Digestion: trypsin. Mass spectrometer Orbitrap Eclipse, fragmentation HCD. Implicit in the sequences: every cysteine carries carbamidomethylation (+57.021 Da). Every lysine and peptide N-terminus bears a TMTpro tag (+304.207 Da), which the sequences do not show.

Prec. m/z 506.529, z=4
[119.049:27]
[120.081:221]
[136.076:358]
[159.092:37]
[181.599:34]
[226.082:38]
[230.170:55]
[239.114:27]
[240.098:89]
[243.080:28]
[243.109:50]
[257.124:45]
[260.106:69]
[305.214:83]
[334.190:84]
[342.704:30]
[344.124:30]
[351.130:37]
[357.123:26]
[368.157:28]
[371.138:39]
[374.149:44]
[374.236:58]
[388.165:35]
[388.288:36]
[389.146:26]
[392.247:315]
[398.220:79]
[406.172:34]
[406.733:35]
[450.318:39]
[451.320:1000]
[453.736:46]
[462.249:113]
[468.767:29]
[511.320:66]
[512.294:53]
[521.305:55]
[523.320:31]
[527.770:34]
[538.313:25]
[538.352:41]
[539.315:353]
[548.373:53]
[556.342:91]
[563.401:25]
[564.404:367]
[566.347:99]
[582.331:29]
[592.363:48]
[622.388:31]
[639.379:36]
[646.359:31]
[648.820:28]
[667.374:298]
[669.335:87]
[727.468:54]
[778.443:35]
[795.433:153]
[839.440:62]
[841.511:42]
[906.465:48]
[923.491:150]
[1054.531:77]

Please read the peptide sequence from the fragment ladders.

The precursor, m/z 506.529 with charge state 4+, has neutral mass 2022.087 Da.

y-ion ladder, read starting at the C-terminus, from H2O plus a proton (19.018):
y1 451.320: +432.302 = K(+304.21)
y2 564.404: +113.084 = L/I
y3 727.468: +163.064 = Y
y4 841.511: +114.043 = N
Delta (MH+ - last y): 1181.58 = a gap that this step does not resolve

b ladder, read from the N-terminal end, beginning with a proton (1.007):
b1 392.247: +391.240 = S with the terminal +304.21
b2 539.315: +147.068 = F
b3 667.374: +128.059 = Q
b4 795.433: +128.059 = Q
b5 923.491: +128.058 = Q
b6 1054.531: +131.040 = M

Across the two ladders, b 1054.531 to the complement of y 841.511: 128.06 = Q

The spectrum matches SFQQQMQNYLK, whose calculated mass is 2022.085 Da. Caveat: nothing in these steps tells L from I.

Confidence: almost certain, 99%
Labelled peaks:
- 451.32: y1
- 564.40: y2
- 136.08: imm(Y)
- 539.32: b2
- 392.25: b1
- 667.37: b3
- 120.08: imm(F)
- 795.43: b4
- 923.49: b5
- 305.21: tag ion
- 1054.53: b6
- 260.11: int. QM
- 511.32: a2
- 521.31: b2-H2O
- 727.47: y3
- 243.11: int. QN
- 906.47: b5-NH3
- 257.12: int. QQ
- 374.15: int. MQN
- 841.51: y4
- 639.38: a3
- 388.17: int. QQM
- 406.17: int. QNY